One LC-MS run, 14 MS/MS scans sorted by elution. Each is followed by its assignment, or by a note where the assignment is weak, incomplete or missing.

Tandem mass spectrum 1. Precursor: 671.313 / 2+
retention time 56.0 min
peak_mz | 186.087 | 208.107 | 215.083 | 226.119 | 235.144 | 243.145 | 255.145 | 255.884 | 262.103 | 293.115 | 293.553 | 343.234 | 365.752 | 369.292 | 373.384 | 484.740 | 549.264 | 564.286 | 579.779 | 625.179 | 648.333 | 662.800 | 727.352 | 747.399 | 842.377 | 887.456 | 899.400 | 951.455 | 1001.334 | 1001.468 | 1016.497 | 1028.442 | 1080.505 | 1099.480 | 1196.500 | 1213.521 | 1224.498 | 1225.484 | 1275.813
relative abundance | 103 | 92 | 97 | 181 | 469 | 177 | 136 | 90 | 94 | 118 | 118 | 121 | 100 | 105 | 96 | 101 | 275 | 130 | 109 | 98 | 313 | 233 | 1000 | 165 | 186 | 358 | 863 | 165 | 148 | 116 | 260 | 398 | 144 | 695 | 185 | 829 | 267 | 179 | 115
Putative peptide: KNAEGDYGFNAR
ID confidence: very high
Mods: none
Share of listed intensity explained: 53%
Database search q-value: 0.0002
Residues the ladder does not order: G8-R12
Marked peaks:
mz,ion
186.09,int. NA
226.12,b2-NH3
243.15,b2
564.29,y5
662.80,precursor-NH3²⁺
727.35,y6
842.38,y7
899.40,y8
1028.44,y9
1099.48,y10
1196.50,y11-NH3
1213.52,y11

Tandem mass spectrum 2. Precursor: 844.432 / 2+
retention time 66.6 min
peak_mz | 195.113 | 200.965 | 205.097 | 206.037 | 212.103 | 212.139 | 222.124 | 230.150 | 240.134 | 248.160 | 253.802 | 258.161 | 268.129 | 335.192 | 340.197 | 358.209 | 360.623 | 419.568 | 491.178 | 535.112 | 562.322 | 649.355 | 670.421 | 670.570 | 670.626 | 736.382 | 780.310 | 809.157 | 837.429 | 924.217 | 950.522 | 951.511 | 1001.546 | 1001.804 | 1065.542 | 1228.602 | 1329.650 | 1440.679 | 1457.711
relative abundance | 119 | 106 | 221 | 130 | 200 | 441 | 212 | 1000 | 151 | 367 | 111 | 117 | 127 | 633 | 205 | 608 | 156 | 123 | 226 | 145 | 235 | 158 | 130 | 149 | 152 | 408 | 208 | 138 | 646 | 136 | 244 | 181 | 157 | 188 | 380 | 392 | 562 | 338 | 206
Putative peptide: TKQTYDLTSSNLSTK via the M+1 peak
ID confidence: very high
Mods: none
Share of listed intensity explained: 66%
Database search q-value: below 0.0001
Residues the ladder does not order: T1-K2, N11-L12, T14-K15
Marked peaks:
mz,ion
212.14,b2-H2O
230.15,b2
248.16,y2
335.19,y3
340.20,b3-H2O
358.21,b3
562.32,y5
649.36,y6
736.38,y7
837.43,y8
950.52,y9
1065.54,y10
1228.60,y11
1329.65,y12
1440.68,y13-NH3
1457.71,y13

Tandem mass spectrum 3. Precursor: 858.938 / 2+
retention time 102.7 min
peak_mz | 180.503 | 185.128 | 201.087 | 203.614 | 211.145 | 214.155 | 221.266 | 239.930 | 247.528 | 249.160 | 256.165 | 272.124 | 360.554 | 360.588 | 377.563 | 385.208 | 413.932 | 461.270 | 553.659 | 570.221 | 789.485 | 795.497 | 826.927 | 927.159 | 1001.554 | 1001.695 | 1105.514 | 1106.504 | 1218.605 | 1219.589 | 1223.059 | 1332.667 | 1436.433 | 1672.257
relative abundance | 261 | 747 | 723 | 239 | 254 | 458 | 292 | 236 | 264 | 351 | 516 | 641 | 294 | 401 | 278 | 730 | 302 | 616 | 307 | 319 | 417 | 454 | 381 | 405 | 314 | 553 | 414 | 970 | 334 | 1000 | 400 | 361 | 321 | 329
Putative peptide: LAAELLDASN(deam)EQGASVK
ID confidence: low
Competing matches: LAAELLDASNEQ(deam)GASVK (very low)
Marked peaks (best match):
mz,ion
185.13,b2
256.17,b3
272.12,int. AAE
385.21,b4
461.27,y5
1106.50,y11
1219.59,y12
1332.67,y13

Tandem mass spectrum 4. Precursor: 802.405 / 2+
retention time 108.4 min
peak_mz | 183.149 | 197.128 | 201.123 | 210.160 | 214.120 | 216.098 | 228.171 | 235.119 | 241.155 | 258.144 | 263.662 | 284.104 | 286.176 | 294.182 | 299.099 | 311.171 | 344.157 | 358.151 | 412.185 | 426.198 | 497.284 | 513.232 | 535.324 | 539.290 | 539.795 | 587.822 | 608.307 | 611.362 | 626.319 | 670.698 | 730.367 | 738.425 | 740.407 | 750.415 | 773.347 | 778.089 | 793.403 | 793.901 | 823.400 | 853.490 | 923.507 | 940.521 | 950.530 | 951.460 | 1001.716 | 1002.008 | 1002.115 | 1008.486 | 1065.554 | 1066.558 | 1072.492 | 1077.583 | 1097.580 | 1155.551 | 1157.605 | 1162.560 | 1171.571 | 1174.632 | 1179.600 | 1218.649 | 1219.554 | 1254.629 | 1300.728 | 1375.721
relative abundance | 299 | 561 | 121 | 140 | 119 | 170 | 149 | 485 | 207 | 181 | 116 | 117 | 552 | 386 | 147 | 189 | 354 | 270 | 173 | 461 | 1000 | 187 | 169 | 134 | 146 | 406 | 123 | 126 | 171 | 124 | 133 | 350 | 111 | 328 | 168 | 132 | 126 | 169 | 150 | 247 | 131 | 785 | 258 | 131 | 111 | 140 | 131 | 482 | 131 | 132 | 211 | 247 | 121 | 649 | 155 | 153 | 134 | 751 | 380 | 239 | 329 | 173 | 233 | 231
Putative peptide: WNGAPHSIESLVHR via the M+1 peak
ID confidence: low
Competing matches: WN(deam)GAPHSIESLVHR (very low)
Marked peaks (best match):
mz,ion
284.10,b2-NH3
358.15,b3
539.29,y9²⁺
539.80,y9²⁺ 13C
587.82,y10²⁺
611.36,y5
740.41,y6
793.40,precursor-NH3²⁺
793.90,precursor-NH3²⁺ 13C
853.49,y7
940.52,y8
1077.58,y9
1157.61,y10-NH3
1174.63,y10

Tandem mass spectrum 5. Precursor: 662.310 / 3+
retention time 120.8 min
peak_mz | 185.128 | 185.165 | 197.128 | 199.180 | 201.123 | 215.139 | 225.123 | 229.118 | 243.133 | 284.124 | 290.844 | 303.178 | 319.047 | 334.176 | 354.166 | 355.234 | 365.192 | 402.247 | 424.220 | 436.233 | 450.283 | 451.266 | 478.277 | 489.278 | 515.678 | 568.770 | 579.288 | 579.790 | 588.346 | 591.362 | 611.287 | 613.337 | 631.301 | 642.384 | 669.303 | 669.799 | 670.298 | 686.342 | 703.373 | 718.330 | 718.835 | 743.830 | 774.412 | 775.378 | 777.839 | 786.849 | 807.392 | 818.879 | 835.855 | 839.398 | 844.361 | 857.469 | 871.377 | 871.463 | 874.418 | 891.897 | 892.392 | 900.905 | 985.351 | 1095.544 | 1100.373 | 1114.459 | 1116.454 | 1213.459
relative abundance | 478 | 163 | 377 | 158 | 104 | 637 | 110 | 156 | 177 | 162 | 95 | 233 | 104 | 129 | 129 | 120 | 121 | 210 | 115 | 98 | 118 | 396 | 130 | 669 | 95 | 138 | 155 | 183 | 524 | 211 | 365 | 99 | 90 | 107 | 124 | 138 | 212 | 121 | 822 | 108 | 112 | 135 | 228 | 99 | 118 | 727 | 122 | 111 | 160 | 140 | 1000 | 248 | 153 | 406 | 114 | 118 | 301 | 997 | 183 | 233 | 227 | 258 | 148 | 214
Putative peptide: AIIDSFSDENPADVSVAGR with a sodium ion in place of a proton (+21.982 Da); the site is not settled
ID confidence: high
Marked peaks:
mz,ion
185.13,b2
201.12,int. ID-CO
229.12,int. ID
284.12,int. PAD
303.18,y3
402.25,y4
436.23,y9²⁺
489.28,y5
568.77,y11²⁺
588.35,y6
669.80,y13²⁺
670.30,y13²⁺ 13C
686.34,y7-NH3
703.37,y7
774.41,y8
777.84,y15-H2O²⁺
786.85,y15²⁺
835.86,y16-NH3²⁺
844.36,y16²⁺
871.46,y9
891.90,y17-H2O²⁺
892.39,y17-NH3²⁺
900.91,y17²⁺
1114.46,b10

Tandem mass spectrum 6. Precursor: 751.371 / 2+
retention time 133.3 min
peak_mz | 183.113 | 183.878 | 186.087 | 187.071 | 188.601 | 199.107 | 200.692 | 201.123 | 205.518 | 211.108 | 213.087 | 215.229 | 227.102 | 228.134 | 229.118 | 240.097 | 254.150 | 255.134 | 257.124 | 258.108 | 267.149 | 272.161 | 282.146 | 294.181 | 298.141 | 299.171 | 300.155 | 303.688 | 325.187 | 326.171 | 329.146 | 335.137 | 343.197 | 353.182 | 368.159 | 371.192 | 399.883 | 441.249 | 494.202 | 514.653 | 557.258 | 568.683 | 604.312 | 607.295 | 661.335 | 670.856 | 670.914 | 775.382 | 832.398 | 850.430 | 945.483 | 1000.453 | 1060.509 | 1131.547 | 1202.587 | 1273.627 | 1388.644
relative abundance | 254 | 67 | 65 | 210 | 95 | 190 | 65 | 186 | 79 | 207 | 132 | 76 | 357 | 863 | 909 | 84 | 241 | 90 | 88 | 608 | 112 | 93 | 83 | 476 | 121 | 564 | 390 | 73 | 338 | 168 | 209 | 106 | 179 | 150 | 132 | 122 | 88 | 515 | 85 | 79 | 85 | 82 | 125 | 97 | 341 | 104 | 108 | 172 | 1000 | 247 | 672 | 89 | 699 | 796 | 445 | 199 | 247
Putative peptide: LN(deam)AAADLGNGYFFK
ID confidence: high
Mods: deamidation on N2
Share of listed intensity explained: 65%
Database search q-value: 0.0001
Residues the ladder does not order: F13-K14
Marked peaks:
mz,ion
187.07,int. N(deam)A
201.12,a2
211.11,b2-H2O
229.12,b2
258.11,int. N(deam)AA
272.16,a3
282.15,b3-H2O
294.18,y2
300.16,b3
329.15,int. N(deam)AAA
335.14,int. NGY
343.20,a4
353.18,b4-H2O
368.16,int. GYF
371.19,b4
441.25,y3
557.26,b6
604.31,y4
661.34,y5
775.38,y6
832.40,y7
945.48,y8
1060.51,y9
1131.55,y10
1202.59,y11
1273.63,y12
1388.64,y13

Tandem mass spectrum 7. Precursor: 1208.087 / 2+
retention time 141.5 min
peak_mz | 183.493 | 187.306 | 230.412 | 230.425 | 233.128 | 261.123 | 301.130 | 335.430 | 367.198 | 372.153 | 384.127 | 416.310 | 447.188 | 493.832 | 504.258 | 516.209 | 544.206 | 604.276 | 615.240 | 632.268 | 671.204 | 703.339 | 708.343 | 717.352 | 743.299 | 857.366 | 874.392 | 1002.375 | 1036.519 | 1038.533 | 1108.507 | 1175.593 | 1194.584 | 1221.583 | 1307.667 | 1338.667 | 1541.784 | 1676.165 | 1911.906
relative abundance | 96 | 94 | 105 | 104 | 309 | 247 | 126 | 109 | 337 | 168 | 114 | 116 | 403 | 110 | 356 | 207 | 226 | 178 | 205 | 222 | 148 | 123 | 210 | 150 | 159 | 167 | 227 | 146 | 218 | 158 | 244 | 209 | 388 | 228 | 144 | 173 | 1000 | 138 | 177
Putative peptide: PYADNALEPHISANTIGFHYGK
ID confidence: high
Mods: none
Share of listed intensity explained: 68%
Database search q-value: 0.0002
Residues the ladder does not order: P1-Y2, A3-D4, N5-A6, L7-E8, P9-H10, S12-A13, N14-I16, G17-F18, Y20-K22
Marked peaks:
mz,ion
233.13,a2
261.12,b2
301.13,int. HY
367.20,y3
372.15,int. ADNA
447.19,b4
504.26,y4
544.21,b5-NH3
615.24,b6-NH3
632.27,b6
708.34,y6
857.37,b8-NH3
874.39,b8
1036.52,y9
1108.51,b10
1194.58,y11
1221.58,b11
1307.67,y12
1541.78,y14
1911.91,b18

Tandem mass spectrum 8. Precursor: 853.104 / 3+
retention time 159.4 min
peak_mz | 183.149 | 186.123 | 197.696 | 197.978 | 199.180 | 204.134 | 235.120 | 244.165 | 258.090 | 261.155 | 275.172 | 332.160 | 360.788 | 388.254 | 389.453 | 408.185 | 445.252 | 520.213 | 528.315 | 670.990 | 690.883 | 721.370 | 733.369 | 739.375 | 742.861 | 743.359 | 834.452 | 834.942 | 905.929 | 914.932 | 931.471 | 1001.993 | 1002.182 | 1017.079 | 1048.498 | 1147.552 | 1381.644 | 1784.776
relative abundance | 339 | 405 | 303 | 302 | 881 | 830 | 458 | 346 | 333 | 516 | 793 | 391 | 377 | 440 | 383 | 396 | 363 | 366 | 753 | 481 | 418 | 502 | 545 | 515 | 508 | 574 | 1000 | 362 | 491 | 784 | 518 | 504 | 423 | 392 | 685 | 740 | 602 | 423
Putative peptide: LLDPPLHEFLPHTDAEIDDLAGK via the M+1 peak
ID confidence: high
Mods: none
Share of listed intensity explained: 34%
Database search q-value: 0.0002
Residues the ladder does not order: L1-L10, P11-H12, T13-D14, A15-D19, G22-K23
Marked peaks:
mz,ion
186.12,y2-H2O
199.18,a2
204.13,y2
275.17,y3
388.25,y4
445.25,int. PPLH
721.37,int. PPLHEF
931.47,y9
1001.99,y18-H2O²⁺
1147.55,y11
1381.64,y13

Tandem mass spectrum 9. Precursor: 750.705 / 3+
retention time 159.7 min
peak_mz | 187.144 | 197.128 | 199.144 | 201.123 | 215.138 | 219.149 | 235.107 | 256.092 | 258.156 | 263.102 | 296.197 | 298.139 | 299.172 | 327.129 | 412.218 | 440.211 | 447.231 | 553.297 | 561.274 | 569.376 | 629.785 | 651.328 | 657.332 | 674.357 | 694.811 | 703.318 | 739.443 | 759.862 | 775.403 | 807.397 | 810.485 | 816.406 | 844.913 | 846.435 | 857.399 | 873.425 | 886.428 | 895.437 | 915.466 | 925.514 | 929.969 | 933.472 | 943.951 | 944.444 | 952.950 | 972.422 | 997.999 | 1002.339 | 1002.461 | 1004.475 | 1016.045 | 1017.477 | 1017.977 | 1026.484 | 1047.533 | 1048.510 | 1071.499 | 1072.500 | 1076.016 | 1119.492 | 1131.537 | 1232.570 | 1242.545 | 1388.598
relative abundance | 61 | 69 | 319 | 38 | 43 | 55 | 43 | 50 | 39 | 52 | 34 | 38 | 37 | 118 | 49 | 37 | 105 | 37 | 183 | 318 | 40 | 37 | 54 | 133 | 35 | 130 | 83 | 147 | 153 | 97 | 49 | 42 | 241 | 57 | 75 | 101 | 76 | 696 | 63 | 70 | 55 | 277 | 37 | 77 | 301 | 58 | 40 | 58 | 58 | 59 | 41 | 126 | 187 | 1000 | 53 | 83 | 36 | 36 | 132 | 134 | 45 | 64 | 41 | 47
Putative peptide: VVFDTGLLFSTDSATLNANSR with a sodium ion in place of a proton (+21.982 Da) (unlocalised)
ID confidence: high
Marked peaks:
mz,ion
187.14,int. TL-CO
197.13,int. TL-H2O
199.14,b2
215.14,int. TL
235.11,int. FS
263.10,int. FD
299.17,int. LNA
447.23,y4
561.27,y5
629.79,y12²⁺
657.33,y6-NH3
674.36,y6
694.81,y13-NH3²⁺
703.32,y13²⁺
759.86,y14²⁺
775.40,y7
807.40,y15-H2O²⁺
816.41,y15²⁺
844.91,y16²⁺
846.44,y8
886.43,y17-H2O²⁺
895.44,y17²⁺
915.47,y9-H2O
933.47,y9
943.95,y18-H2O²⁺
944.44,y18-NH3²⁺
952.95,y18²⁺
1017.48,y19-H2O²⁺
1017.98,y19-NH3²⁺
1026.48,y19²⁺
1076.02,y20²⁺
1388.60,y13-NH3

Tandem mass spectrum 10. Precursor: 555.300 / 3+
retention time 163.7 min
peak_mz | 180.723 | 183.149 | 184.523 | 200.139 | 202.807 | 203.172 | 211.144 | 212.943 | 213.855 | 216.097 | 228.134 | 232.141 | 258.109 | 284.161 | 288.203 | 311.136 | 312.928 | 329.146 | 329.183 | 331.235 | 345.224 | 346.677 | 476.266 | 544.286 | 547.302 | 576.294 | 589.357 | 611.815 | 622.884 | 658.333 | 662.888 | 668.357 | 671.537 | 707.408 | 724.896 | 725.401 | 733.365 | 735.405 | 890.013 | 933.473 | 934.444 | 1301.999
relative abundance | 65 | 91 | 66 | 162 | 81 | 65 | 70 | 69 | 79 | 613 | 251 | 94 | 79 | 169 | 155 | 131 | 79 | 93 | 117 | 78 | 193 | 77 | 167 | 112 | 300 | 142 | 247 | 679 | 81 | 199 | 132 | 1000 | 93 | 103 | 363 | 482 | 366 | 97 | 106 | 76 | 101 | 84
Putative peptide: no peptide assigned

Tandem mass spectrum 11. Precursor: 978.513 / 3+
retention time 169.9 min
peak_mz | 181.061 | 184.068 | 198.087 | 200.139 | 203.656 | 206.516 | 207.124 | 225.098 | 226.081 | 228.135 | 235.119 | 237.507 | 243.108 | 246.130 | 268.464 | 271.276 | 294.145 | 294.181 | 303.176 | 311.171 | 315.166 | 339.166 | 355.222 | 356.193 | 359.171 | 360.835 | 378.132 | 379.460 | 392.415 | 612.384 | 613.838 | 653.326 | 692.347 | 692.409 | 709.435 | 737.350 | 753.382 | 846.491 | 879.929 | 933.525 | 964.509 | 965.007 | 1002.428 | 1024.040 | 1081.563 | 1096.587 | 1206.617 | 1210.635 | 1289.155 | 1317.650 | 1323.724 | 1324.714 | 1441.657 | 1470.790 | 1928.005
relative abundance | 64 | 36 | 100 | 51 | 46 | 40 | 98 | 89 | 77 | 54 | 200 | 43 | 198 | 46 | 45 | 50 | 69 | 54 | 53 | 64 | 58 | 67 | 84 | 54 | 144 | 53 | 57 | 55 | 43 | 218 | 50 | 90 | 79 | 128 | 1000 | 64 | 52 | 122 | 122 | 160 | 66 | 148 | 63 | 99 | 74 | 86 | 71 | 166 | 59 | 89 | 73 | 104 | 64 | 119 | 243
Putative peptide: QNLSNLTPHPFNVFLNYSHPPVLQR via the M+1 peak
ID confidence: very high
Mods: none
Share of listed intensity explained: 75%
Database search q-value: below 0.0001
Residues the ladder does not order: Q1-N2, S4-T7, P8-H9, P10-V13, P21-L23, Q24-R25
Marked peaks:
mz,ion
200.14,int. NL-CO
207.12,int. PH-CO
225.10,b2-H2O
226.08,b2-NH3
228.14,int. NL
235.12,int. PH
243.11,b2
294.18,int. PPV
303.18,y2
315.17,int. NLS
339.17,b3-NH3
355.22,y6²⁺
356.19,b3
359.17,int. PFN
612.38,y5
653.33,b6-NH3
692.35,int. PHPFNV
692.41,y6-NH3
709.44,y6
753.38,b7-H2O
846.49,y7
933.53,y8
964.51,y16²⁺
965.01,y16²⁺ 13C
1024.04,y17-H2O²⁺
1081.56,y18²⁺
1096.59,y9
1210.64,y10
1289.16,y22²⁺
1323.72,y11
1470.79,y12
1928.01,y16

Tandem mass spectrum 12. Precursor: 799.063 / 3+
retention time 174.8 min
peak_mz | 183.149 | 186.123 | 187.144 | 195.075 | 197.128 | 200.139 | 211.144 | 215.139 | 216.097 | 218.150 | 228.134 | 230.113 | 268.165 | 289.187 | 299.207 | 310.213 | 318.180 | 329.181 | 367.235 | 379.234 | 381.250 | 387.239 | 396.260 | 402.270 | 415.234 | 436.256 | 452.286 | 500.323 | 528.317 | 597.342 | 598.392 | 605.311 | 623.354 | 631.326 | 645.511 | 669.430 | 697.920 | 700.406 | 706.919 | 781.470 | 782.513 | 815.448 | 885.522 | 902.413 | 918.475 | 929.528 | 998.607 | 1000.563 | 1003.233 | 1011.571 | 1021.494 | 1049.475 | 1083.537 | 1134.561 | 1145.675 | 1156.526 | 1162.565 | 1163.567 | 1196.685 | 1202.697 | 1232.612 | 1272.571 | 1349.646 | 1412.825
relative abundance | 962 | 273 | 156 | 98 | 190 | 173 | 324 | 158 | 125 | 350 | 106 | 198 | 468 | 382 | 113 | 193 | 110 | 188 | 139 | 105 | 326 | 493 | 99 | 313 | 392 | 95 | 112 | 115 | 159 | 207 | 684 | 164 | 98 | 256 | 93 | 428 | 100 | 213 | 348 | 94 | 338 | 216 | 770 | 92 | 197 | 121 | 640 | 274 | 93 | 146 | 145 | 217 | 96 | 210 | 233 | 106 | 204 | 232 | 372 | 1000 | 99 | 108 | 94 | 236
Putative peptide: TQSQDRWFIWQLSEELEAK via the M+1 peak
ID confidence: moderate
Marked peaks:
mz,ion
200.14,y2-H2O
218.15,y2
230.11,b2
329.18,y3-H2O
902.41,b7
918.48,y8
1049.48,b8
1134.56,a9
1162.57,b9
1163.57,b9 13C
1232.61,y10

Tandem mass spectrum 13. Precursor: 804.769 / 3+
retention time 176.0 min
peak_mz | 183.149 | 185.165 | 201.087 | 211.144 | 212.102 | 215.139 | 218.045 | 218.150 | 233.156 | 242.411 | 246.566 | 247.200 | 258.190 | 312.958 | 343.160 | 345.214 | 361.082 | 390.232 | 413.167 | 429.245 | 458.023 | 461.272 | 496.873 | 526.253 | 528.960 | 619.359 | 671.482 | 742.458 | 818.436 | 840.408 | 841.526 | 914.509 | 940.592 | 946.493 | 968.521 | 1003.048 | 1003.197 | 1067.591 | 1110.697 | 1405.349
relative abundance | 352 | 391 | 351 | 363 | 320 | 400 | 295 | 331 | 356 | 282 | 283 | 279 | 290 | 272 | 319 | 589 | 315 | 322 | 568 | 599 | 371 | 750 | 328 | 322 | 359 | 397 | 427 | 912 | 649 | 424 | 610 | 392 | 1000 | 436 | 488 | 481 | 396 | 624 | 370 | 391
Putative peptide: IPLVNAMSAAVIDGLQSNGVAATAK via the M+1 peak
ID confidence: high
Mods: none
Share of listed intensity explained: 25%
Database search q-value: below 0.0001
Residues the ladder does not order: I1-P2, L3-A10, I12-L15, S17-V20, A22-T23, A24-K25
Marked peaks:
mz,ion
183.15,a2
211.14,b2
218.15,y2
390.23,y4
461.27,y5
818.44,y9
946.49,y10
968.52,b10
1067.59,b11

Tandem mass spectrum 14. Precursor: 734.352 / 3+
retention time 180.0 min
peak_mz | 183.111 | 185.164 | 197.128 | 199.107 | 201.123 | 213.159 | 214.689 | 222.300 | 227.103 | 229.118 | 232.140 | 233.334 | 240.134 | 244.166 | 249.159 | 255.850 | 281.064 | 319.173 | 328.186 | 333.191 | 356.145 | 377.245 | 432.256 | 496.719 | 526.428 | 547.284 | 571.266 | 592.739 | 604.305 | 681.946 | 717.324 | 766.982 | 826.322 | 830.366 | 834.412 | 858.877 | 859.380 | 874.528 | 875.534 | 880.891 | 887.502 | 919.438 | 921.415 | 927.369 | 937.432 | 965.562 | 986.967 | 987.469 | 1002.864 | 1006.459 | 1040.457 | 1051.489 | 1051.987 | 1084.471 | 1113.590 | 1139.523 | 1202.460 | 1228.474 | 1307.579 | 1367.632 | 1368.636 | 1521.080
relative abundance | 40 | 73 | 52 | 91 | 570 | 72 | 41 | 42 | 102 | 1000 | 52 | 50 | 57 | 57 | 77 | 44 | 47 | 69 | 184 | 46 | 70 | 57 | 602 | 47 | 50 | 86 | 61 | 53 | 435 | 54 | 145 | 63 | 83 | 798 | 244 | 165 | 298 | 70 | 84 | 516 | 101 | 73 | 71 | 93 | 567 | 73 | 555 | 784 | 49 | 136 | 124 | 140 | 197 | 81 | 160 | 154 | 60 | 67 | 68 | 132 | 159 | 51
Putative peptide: VEVITPEEYLGDVMGDLSGR plus a sodium ion in place of a proton (+21.982 Da), site not determined
ID confidence: high
Marked peaks:
mz,ion
185.16,int. VI-CO
199.11,int. TP
201.12,a2
213.16,int. VI
227.10,int. PE
229.12,b2
232.14,y2
319.17,y3
328.19,b3
432.26,y4
547.28,y5
604.31,y6
717.32,y13²⁺
830.37,y15²⁺
834.41,y8
880.89,y16²⁺
919.44,b8
937.43,y17²⁺
986.97,y18²⁺
987.47,y18²⁺ 13C
1006.46,y10
1051.49,y19²⁺
1051.99,y19²⁺ 13C
1367.63,b12
1368.64,b12 13C

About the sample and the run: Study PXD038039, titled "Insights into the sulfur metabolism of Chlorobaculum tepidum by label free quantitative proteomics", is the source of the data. Species of origin: Chlorobaculum tepidum TLS. Experimental condition: material: whole cell lysate; time: 40 hours post incubation. The digest was prepared with trypsin. Fragmentation was carried out by HCD.